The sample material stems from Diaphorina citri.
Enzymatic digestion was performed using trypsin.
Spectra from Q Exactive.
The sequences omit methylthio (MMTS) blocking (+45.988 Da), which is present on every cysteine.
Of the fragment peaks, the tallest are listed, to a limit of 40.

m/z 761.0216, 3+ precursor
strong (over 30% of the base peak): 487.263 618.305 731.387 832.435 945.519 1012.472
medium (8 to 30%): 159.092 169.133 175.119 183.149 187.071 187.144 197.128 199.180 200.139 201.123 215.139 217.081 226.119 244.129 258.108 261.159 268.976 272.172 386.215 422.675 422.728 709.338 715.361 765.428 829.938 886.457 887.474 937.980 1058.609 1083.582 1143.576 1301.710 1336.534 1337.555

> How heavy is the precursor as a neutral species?
2280.043 Da, calculated as (m/z − 1.00728) × 3.

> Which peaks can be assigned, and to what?
175.12 y1 | 187.07 internal GE | 187.14 internal IT-CO | 197.13 internal IT-H2O | 215.14 internal IT | 217.08 internal SE | 244.13 internal DK | 258.11 b3 | 272.17 y2 | 386.22 y3 | 487.26 y4 | 618.31 y5 | 731.39 y6 | 765.43 y13^2 | 829.94 y14^2 | 832.44 y7 | 937.98 y16^2 | 945.52 y8 | 1012.47 y17^2 | 1058.61 y9 | 1301.71 y11 | 1336.53 b12

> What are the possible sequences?
AGECSEEEVDKIITIMTNPR, high

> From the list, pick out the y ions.
y1, y2, y3, y4, y5, y6, y7, y8, y9, y11, y13, y14, y16 and y17.

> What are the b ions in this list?
b3 and b12.